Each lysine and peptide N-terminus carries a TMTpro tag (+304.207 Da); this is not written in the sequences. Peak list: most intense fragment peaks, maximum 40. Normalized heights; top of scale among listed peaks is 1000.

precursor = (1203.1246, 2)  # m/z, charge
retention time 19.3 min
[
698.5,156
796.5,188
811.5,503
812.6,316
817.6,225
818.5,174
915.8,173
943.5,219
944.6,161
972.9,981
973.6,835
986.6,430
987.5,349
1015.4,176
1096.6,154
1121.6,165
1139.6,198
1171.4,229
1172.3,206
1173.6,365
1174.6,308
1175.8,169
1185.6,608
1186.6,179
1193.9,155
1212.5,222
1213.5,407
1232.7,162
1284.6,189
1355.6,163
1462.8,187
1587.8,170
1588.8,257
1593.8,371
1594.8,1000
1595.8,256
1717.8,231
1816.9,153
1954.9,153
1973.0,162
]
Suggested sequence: GQVVEN(+0.98)NSVTEFSEEK [0.40]; else GQVVENN(+0.98)SVTEFSEEK [0.35]; else other [0.25]
Labelled peaks (best match): 796.5 y4, 817.6 b5, 943.5 y5, 944.6 y5 13C, 1173.6 y7, 1174.6 y7 13C, 1193.9 parent-H2O++, 1232.7 b9, 1462.8 b11, 1588.8 y11, 1717.8 y12, 1816.9 y13, 1954.9 b15

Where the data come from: Source organism: Homo sapiens. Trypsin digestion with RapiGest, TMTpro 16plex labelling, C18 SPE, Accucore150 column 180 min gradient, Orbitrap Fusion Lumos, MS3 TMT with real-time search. The digestion used trypsin. MS2 spectra: CID, acquired on Orbitrap Fusion Lumos. Expect fragment mass errors of up to 0.5 m/z.